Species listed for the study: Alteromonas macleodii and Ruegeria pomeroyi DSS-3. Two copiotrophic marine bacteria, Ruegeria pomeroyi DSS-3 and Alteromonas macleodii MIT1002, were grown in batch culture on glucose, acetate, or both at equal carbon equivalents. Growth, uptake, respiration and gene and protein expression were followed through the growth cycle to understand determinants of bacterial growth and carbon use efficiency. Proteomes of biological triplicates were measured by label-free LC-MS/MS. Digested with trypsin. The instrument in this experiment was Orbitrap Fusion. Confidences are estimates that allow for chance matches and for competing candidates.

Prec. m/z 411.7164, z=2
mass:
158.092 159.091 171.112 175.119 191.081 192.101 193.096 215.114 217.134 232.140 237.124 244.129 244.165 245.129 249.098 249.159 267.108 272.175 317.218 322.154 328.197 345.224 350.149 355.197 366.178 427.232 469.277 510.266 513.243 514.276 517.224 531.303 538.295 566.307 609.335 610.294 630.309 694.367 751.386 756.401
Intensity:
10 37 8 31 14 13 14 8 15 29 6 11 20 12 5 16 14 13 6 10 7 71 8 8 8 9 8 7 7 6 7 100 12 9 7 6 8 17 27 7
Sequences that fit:
* AGYWLGR | 99%
Modifications: none | Elemental formula: C39H55N11O9 | Share of listed intensity explained: 59% | Bond coverage: 6 of 6 | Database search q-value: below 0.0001 | Protein: Transglycosylase, Slt family (SPO3555, Q5LMK8) | Protein positions: 355-361 | Organism: Ruegeria pomeroyi | Measured neutral mass: 821.418 Da
Annotated peaks:
  158.092 y1-NH3
  159.091 imm. W
  171.112 internal-LG
  175.119 y1
  215.114 y2-NH3
  232.140 y2
  322.154 internal-YW-CO
  328.197 y3-NH3
  345.224 y3
  350.149 internal-YW
  514.276 y4-NH3
  531.303 y4
  694.367 y5
  751.386 y6